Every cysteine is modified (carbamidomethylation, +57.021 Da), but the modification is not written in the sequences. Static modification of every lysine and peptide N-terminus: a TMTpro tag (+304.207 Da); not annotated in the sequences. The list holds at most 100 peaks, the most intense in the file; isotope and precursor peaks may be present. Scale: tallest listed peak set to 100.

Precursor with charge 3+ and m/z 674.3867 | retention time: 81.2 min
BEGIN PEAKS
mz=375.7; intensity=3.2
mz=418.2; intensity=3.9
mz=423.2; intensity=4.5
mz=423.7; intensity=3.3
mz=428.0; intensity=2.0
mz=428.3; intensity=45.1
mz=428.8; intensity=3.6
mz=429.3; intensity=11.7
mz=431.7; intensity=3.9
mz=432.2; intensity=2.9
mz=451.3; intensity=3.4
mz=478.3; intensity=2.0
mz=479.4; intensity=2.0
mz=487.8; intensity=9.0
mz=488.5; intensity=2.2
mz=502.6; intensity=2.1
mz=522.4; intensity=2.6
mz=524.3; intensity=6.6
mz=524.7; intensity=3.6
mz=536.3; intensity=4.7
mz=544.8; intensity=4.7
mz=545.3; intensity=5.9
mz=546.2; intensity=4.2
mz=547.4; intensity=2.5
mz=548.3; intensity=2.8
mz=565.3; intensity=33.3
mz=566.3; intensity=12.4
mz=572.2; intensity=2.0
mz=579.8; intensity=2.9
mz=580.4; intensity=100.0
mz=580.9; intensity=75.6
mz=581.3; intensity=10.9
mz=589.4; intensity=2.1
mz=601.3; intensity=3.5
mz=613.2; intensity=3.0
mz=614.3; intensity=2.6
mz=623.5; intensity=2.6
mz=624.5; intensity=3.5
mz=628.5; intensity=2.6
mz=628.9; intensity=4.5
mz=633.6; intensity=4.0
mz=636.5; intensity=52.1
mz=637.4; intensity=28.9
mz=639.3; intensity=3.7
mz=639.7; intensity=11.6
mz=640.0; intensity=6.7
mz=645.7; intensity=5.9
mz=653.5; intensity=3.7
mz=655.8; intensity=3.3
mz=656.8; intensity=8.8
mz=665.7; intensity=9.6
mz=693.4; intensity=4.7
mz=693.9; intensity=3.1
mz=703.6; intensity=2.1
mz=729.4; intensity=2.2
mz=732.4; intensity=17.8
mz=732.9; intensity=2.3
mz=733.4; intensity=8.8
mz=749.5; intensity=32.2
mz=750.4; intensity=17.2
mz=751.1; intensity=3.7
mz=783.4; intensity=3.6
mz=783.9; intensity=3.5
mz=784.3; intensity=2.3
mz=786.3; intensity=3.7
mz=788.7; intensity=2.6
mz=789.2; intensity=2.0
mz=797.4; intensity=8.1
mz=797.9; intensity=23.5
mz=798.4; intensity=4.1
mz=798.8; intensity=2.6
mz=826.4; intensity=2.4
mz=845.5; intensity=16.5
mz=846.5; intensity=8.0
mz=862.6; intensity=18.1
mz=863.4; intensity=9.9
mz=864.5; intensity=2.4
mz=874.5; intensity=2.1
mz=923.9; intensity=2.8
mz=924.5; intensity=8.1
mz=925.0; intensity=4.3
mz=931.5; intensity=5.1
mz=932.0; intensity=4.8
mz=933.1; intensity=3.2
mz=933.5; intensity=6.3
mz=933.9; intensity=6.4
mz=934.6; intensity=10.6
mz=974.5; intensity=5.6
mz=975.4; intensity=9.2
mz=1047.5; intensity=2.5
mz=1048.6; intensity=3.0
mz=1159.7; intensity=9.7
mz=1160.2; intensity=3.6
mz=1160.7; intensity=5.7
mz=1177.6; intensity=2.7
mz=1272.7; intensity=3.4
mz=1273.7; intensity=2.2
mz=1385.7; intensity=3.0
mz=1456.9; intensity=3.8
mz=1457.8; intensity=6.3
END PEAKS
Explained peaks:
428.3 y4
565.3 y5
636.5 y6
749.5 y7
862.6 y8
933.5 y9
1047.5 y10
524.3 y10²⁺
418.2 b1
732.4 b5
845.5 b6
974.5 b7
487.8 b7²⁺
544.8 b8²⁺
1159.7 b9
580.4 b9²⁺
1272.7 b10
1385.7 b11
693.4 b11²⁺
1456.9 b12
797.9 b13²⁺
874.5 b15²⁺
924.5 b16²⁺
548.3 y5-NH3
566.3 y5 M+1
637.4 y6 M+1
750.4 y7 M+1
846.5 b6 M+1
863.4 y8 M+1
1273.7 b10 M+1
Call: IGAGEIENALLAHPGVR
ID confidence: 0.99
Modifications: only the fixed ones | Chemical formula: C83[13C]7H150N24[15N]2O26 | Theoretical neutral mass: 2020.1390 Da | Cleavages seen: 12 of 16 | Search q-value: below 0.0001 | Protein's organism: Streptomyces formicae

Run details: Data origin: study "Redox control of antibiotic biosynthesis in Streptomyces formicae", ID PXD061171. Sample source (organism): Streptomyces formicae. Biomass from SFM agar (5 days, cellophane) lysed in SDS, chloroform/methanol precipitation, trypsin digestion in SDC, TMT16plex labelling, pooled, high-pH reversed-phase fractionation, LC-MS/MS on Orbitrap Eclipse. For digestion, trypsin was used. Note that the data were acquired on Orbitrap Eclipse with CID fragmentation. Fragment m/z values are accurate only to about 0.5.